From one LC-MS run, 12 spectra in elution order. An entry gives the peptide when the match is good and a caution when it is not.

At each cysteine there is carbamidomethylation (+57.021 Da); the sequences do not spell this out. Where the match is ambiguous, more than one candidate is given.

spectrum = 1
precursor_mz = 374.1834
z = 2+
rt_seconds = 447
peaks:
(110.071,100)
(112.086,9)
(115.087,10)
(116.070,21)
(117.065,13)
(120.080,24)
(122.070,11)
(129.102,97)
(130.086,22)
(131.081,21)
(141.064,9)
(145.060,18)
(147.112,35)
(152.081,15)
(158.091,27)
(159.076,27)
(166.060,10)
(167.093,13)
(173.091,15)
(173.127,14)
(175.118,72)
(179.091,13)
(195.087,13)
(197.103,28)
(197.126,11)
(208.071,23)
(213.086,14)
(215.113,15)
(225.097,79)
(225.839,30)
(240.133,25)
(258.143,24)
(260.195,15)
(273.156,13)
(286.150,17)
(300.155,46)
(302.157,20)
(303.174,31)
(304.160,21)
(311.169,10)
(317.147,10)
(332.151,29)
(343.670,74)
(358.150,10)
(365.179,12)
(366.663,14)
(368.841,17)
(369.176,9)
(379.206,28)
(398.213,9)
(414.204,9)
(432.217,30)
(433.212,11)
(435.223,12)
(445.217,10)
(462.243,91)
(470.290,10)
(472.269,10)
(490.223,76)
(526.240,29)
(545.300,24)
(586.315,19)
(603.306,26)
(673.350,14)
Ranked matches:
#1 GSLGEER (confidence 50%)
#2 something unlisted (confidence 50%)
Assigned peaks: 490.22 is y4, 175.12 is y1, 300.16 is internal-LGE, 158.09 is y1-NH3, 603.31 is y5, 240.13 is b3-H2O, 258.14 is b3, 304.16 is y2, 302.16 is y5^2+, 145.06 is b2, 286.15 is y2-H2O, 117.07 is a2, 365.18 is precursor-H2O^2+, 112.09 is immonium R-NH3

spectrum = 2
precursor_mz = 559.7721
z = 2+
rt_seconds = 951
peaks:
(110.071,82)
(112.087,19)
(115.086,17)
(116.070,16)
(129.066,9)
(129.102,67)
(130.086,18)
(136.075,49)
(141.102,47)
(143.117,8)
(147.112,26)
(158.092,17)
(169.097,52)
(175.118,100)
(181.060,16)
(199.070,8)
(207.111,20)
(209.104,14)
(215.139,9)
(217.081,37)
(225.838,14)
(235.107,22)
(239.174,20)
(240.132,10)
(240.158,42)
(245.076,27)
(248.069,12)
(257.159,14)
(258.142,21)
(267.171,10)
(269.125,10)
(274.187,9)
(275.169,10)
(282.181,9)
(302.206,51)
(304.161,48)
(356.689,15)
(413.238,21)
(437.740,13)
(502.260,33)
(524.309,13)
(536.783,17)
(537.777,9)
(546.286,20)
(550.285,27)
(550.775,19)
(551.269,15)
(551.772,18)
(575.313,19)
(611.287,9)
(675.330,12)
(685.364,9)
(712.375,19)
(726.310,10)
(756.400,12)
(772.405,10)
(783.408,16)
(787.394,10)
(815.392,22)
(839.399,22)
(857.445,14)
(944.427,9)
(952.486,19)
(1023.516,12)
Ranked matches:
#1 DETARLEER (confidence 80%)
#2 something unlisted (confidence 20%)
Assigned peaks: 175.12 is y1, 304.16 is y2, 217.08 is a2, 502.26 is y8^2+, 245.08 is b2, 815.39 is b7, 546.29 is y4, 112.09 is immonium R-NH3, 158.09 is y1-NH3, 857.45 is y7-NH3, 437.74 is y7^2+, 756.40 is y6-NH3, 787.39 is a7, 685.36 is y5-NH3, 944.43 is b8

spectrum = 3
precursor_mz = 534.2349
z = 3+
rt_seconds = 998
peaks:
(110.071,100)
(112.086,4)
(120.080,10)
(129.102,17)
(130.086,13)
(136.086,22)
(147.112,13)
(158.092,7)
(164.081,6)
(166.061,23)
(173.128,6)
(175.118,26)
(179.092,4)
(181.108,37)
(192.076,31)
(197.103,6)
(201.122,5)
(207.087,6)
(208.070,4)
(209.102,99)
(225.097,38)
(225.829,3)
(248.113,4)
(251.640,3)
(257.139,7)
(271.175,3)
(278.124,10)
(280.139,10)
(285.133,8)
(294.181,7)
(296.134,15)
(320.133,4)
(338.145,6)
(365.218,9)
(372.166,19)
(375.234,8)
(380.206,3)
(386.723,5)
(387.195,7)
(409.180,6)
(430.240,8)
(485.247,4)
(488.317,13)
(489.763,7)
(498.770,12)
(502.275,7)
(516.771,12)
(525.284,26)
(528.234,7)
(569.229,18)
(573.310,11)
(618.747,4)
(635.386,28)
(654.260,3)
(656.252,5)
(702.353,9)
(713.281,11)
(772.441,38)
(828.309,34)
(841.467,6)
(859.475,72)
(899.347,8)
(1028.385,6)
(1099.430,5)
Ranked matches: no peptide assigned

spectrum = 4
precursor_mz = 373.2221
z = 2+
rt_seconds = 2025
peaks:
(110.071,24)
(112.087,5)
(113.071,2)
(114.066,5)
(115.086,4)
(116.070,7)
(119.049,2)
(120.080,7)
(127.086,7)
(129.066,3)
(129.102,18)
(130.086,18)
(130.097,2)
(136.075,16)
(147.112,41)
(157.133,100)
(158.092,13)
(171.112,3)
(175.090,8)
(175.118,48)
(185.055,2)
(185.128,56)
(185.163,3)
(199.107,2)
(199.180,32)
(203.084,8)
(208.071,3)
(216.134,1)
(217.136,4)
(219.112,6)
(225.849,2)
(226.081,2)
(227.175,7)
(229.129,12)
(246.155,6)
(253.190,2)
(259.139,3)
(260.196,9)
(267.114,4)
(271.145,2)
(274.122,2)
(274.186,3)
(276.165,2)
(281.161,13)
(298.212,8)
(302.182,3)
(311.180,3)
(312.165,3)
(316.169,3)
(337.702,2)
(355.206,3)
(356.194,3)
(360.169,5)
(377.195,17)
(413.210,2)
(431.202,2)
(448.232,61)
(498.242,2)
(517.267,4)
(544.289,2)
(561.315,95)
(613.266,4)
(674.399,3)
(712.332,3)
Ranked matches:
#1 ALLAMAR (confidence 95%)
Modified residues: none | Theoretical neutral mass: 744.4316 Da | Cleavages seen: 6 of 6 | Taxon: Homo sapiens
Assigned peaks: 157.13 is a2, 561.32 is y5, 448.23 is y4, 185.13 is b2, 175.12 is y1, 199.18 is internal-LL-CO, 377.20 is y3, 281.16 is y5^2+, 158.09 is y1-NH3, 229.13 is y2-NH3, 175.09 is internal-AM-CO, 203.08 is internal-AM, 298.21 is b3, 227.18 is internal-LL, 246.16 is y2, 112.09 is immonium R-NH3, 360.17 is y3-NH3, 316.17 is internal-LAM, 674.40 is y6, 431.20 is y4-NH3, 337.70 is y6^2+, 274.12 is internal-AMA, 544.29 is y5-NH3

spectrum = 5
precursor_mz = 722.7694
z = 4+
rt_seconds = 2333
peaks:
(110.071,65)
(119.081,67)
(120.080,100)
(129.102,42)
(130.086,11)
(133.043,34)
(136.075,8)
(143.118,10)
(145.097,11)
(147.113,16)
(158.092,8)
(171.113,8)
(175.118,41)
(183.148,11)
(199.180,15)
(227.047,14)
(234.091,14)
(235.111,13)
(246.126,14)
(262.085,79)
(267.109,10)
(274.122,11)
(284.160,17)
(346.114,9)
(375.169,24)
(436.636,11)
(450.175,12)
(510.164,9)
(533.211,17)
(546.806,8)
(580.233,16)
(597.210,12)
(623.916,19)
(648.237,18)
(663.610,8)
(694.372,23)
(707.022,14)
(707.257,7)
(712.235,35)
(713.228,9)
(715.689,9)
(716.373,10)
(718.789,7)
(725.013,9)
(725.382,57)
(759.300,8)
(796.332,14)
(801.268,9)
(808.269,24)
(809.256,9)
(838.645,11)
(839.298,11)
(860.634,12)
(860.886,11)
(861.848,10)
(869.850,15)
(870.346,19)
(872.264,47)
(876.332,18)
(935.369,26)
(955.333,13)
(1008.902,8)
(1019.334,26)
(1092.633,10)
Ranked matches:
#1 TCIICGQPHHEEEM(ox)MFCDM(ox)CDR (confidence 60%)
#2 TCIICGQPHHEEEMM(ox)FCDM(ox)CDR (confidence 30%)
These differ only in where the modification sits.
Taxon: Homo sapiens
Assigned peaks (first sequence): 120.08 is immonium F, 262.09 is b2, 110.07 is immonium H, 872.26 is y6, 175.12 is y1, 712.24 is y5, 133.04 is immonium C(cam), 935.37 is b15^2+, 1019.33 is y7, 808.27 is y6-CH4SO, 375.17 is b3, 623.92 is b15^3+, 870.35 is b14^2+ isotope, 648.24 is y5-CH4SO, 876.33 is y20^3+, 533.21 is y4-CH4SO, 580.23 is b14^3+, 869.85 is b14^2+, 796.33 is b13^2+, 234.09 is a2, 246.13 is internal-CI-CO, 955.33 is y7-CH4SO, 450.18 is y3, 597.21 is y4, 838.65 is y19^3+, 436.64 is y6^2+, 274.12 is internal-CI, 267.11 is internal-HE, 346.11 is internal-CGQ, 1008.90 is b16^2+, 759.30 is internal-PHHEEE, 158.09 is y1-NH3

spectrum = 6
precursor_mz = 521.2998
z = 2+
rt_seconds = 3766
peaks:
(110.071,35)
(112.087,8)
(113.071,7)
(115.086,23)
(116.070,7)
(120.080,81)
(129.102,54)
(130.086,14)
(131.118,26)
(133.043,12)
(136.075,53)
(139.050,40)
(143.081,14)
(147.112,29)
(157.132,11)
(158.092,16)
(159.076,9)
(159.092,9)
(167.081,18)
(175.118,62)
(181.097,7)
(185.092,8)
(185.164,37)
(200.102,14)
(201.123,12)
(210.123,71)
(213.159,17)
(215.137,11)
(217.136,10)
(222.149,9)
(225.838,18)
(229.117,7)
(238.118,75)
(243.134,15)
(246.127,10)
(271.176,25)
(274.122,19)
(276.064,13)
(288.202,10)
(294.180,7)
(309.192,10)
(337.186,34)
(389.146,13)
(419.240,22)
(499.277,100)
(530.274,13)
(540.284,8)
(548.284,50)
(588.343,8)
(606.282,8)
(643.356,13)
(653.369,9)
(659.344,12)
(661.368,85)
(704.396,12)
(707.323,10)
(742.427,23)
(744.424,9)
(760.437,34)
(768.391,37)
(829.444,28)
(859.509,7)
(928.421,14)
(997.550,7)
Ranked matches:
#1 VLGIYTFTK (confidence 30%)
#2 something unlisted (confidence 70%)
Assigned peaks: 120.08 is immonium F, 129.10 is y1-H2O, 136.08 is immonium Y, 185.16 is a2, 147.11 is y1, 829.44 is y7, 213.16 is b2, 130.09 is y1-NH3, 659.34 is y5

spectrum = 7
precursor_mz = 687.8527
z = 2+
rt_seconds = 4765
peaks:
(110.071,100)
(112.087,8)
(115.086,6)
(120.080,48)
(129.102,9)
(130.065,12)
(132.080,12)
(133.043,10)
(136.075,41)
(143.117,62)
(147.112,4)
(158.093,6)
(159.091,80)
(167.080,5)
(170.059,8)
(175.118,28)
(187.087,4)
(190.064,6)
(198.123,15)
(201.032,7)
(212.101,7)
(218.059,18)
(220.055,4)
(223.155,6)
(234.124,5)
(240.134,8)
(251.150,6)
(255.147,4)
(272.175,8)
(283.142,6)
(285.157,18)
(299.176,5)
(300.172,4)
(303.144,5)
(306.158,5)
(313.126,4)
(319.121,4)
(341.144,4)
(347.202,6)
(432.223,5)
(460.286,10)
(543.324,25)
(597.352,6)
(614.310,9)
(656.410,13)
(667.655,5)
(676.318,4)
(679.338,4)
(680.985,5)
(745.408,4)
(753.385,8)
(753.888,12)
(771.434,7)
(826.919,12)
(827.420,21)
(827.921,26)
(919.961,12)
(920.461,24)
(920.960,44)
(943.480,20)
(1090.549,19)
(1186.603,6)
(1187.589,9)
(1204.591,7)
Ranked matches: unknown

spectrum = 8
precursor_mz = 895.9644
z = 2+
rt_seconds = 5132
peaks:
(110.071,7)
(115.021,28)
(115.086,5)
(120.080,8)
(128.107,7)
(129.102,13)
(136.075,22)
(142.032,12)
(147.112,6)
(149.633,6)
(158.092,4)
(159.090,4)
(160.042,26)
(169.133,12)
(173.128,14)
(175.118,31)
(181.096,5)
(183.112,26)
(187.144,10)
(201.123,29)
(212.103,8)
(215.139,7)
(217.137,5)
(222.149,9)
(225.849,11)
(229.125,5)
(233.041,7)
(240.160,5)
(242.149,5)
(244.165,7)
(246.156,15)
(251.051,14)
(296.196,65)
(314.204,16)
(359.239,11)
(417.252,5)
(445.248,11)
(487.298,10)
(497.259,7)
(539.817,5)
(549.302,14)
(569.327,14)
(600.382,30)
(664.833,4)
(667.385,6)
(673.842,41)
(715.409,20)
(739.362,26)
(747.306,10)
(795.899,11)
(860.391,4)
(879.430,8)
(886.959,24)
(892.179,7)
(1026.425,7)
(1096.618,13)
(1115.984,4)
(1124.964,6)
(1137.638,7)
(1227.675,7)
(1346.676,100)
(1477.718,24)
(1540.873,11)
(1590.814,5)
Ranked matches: no peptide assigned

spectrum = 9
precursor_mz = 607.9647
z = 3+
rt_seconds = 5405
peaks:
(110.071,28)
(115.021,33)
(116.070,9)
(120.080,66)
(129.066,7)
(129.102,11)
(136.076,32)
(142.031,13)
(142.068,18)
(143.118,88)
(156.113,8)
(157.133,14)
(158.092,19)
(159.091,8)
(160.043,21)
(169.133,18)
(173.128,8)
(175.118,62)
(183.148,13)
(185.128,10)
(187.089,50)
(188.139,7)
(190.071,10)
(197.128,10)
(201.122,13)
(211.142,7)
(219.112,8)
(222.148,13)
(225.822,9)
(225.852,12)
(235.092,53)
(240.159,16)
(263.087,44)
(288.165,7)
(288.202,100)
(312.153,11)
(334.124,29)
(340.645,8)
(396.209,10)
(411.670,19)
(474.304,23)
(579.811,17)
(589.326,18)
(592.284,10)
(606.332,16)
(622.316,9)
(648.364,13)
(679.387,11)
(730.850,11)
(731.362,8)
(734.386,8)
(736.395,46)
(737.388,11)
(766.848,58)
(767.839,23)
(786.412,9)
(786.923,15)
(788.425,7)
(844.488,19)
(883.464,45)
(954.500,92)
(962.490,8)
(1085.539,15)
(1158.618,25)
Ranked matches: unknown

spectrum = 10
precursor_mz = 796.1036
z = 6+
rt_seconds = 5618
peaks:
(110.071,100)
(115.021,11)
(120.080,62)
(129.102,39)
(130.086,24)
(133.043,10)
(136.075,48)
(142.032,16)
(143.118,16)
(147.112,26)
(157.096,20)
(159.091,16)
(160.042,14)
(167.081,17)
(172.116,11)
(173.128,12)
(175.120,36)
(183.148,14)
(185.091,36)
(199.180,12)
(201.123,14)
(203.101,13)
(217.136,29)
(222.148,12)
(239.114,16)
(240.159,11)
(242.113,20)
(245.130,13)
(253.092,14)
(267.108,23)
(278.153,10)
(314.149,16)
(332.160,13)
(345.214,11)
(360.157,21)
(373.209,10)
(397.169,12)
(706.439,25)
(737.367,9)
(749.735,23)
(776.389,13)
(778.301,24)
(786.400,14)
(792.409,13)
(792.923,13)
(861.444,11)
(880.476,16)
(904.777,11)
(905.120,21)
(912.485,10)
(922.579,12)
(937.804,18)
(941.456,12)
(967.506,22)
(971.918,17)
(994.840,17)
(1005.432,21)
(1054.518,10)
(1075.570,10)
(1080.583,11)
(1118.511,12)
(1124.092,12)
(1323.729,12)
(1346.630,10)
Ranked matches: no peptide assigned

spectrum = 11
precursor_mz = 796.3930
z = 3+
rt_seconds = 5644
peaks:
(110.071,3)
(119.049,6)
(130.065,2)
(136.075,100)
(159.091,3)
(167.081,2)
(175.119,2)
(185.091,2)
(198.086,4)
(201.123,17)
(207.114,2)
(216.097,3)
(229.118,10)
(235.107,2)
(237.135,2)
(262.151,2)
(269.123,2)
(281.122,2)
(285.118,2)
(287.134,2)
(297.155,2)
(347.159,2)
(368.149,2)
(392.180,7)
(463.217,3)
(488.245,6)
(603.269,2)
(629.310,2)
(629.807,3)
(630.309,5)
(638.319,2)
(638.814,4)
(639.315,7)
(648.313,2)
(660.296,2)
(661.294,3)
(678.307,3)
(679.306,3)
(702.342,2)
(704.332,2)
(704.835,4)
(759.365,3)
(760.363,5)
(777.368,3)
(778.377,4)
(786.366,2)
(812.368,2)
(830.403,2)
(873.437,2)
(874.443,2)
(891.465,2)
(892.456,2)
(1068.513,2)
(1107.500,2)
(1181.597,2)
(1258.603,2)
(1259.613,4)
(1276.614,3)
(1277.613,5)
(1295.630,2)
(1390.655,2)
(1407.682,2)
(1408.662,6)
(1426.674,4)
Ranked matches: unknown

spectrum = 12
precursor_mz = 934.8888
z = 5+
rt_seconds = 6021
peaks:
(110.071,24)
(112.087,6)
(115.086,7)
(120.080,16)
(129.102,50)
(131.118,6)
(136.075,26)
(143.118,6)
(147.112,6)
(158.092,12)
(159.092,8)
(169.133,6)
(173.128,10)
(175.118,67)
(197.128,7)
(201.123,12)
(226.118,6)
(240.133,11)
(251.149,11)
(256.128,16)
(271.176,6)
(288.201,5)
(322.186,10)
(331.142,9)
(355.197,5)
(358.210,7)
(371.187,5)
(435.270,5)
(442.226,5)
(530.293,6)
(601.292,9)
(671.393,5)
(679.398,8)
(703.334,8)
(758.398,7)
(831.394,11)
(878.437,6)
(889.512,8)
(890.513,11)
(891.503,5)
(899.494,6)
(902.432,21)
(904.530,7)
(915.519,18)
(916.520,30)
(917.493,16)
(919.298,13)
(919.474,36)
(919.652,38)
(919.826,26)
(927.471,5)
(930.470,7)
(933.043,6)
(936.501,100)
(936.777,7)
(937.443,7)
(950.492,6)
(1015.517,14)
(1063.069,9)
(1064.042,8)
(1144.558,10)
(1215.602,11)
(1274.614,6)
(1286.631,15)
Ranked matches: unidentified

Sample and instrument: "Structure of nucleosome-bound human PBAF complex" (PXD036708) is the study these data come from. This one is from Homo sapiens. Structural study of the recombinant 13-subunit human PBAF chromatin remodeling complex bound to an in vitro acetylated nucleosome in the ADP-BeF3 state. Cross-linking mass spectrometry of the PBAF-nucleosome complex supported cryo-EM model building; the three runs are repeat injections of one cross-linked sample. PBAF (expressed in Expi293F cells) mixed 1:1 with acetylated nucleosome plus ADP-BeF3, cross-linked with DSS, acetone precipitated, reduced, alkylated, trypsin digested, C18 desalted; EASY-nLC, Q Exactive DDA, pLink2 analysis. Sample details: strain: Expi293F; material: purified recombinant PBAF complex bound to acetylated nucleosome; treatment: DSS cross-linking with ADP-BeF3. The protease here was trypsin. Acquisition details: instrument Q Exactive, fragmentation HCD.